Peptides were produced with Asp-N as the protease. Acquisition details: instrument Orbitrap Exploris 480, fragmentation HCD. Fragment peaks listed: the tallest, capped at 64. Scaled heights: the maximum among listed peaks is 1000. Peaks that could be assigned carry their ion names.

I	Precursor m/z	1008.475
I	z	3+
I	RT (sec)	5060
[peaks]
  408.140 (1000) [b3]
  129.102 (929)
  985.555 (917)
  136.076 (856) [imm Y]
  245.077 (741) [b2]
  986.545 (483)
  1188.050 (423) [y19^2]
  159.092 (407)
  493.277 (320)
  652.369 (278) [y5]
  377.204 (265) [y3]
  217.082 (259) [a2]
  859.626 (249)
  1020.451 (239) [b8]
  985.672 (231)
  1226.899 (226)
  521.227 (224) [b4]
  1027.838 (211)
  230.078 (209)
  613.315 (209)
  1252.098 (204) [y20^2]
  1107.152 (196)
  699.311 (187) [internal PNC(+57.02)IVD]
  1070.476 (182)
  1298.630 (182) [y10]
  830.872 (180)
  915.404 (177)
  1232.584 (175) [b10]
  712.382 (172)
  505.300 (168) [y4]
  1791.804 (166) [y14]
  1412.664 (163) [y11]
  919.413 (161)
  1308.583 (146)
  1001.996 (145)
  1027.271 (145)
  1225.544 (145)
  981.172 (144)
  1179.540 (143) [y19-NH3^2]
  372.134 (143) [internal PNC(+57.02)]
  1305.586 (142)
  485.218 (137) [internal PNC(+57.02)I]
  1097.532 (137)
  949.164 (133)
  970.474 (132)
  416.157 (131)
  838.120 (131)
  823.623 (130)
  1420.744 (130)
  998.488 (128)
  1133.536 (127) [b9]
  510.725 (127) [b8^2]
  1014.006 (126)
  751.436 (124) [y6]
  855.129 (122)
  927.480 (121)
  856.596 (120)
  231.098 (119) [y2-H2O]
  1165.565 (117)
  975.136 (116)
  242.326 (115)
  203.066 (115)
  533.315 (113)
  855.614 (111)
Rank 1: DEYIKPNC(+57.02)IVDTYNC(+57.02)C(+57.02)NLVFKKET (confidence 0.99)
Mods: carbamidomethylation on C8, carbamidomethylation on C15 and carbamidomethylation on C16; Elemental formula: C131H203N33O43S3; Theoretical neutral mass: 3022.3875 Da; Backbone bonds with an ion: 13 of 23; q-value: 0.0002; Order not fixed by the main ion series: D1-E2, P6-C8, D11-Y13, C15-L18, K22-T24